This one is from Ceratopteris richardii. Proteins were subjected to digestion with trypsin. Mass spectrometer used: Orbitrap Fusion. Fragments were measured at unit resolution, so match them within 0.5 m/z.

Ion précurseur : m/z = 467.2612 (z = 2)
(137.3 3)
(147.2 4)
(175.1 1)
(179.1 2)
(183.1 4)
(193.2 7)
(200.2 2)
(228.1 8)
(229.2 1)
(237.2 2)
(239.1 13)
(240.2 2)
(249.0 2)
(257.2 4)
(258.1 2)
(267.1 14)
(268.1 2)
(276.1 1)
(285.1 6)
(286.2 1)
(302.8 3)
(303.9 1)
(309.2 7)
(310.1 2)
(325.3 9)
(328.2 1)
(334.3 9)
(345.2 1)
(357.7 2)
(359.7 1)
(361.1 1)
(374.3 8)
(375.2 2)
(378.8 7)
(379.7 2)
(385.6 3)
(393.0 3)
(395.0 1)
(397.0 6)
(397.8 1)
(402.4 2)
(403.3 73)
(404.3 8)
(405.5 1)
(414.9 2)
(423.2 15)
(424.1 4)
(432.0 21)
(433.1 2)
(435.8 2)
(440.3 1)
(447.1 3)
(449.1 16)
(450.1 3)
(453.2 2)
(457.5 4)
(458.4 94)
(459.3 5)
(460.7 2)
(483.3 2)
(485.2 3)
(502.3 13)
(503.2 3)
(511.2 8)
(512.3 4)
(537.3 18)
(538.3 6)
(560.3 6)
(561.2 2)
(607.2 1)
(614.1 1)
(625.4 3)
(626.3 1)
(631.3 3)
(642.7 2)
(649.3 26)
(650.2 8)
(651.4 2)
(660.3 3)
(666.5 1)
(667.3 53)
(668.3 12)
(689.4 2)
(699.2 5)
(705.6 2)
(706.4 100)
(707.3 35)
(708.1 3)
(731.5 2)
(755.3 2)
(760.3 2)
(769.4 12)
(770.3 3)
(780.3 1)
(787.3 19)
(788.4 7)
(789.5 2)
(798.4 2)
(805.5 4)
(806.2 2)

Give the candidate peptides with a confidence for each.
AGVGFQAGVK, 99%

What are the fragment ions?
147.2 y1
374.3 y4
502.3 y5
649.3 y6
325.3 y6(2+)
706.4 y7
805.5 y8
403.3 y8(2+)
432.0 y9(2+)
228.1 b3
560.3 b6
631.3 b7
787.3 b9
485.2 y5-NH3
267.1 b4-H2O
769.4 b9-H2O
200.2 a3
257.2 a4
660.3 a8
458.4 p-H2O(2+)
375.2 y4 iso1
503.2 y5 iso1
561.2 b6 iso1
650.2 y6 iso1
707.3 y7 iso1

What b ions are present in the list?
b3, b6, b7 and b9.

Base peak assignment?
Peak at m/z 706.4, assigned y7: the last 7 residues (GFQAGVK), charge 1+.

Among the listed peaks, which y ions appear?
y1, y4, y5, y6, y7, y8 and y9.